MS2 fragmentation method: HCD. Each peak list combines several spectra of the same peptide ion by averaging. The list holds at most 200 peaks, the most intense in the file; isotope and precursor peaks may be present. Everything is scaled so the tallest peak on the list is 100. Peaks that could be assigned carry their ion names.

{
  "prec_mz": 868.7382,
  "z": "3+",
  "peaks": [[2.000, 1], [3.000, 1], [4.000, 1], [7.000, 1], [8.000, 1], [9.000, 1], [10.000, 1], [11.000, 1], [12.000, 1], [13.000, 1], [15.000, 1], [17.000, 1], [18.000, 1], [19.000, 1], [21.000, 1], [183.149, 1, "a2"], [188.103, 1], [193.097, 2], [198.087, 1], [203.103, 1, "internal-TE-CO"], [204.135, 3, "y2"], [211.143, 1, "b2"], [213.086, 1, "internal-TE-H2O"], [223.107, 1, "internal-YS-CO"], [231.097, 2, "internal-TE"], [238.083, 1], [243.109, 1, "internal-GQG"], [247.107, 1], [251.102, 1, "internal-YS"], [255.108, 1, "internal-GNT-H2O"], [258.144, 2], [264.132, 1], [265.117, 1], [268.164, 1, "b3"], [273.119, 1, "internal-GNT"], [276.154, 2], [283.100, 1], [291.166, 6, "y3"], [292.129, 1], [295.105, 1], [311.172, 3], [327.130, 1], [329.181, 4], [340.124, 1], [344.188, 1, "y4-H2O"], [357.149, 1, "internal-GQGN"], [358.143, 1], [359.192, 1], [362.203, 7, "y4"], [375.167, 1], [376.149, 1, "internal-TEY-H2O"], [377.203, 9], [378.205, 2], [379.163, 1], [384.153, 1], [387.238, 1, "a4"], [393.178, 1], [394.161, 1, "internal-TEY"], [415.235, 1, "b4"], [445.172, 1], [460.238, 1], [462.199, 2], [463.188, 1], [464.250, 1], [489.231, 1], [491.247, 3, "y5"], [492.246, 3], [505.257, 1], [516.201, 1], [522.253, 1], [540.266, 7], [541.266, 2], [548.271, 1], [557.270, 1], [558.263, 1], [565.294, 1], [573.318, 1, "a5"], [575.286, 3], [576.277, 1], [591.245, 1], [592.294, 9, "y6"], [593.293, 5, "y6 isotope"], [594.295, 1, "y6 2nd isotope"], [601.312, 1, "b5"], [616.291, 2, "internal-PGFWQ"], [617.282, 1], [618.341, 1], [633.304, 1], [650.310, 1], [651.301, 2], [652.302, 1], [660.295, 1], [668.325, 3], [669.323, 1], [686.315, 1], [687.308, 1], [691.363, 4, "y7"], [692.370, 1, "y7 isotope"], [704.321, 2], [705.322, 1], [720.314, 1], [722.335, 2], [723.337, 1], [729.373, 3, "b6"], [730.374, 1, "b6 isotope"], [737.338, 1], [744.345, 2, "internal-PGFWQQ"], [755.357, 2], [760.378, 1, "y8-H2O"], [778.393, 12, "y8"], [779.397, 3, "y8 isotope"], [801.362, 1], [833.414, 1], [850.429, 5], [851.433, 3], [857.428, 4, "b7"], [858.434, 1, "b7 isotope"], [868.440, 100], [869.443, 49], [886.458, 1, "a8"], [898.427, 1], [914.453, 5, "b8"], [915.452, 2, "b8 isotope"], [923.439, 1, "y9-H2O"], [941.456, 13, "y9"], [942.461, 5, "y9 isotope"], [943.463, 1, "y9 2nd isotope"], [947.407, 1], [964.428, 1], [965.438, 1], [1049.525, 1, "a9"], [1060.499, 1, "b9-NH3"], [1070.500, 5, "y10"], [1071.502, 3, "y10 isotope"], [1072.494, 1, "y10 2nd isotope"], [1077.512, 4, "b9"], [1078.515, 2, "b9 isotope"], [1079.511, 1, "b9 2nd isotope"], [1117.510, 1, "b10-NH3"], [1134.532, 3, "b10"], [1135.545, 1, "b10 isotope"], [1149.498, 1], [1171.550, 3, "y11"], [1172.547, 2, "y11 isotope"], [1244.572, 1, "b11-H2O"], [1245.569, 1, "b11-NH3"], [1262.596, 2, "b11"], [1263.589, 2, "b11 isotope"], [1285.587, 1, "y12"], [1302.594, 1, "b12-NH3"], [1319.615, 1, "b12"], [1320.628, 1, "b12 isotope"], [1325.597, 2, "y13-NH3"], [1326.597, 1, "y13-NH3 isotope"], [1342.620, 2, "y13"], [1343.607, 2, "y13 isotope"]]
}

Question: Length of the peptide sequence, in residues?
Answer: 24 residues.

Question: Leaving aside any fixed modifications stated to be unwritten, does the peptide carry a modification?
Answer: Negative.

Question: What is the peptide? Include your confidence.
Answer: {"IPGFWQQGYGQGNTEYSVTEASGK": 0.99}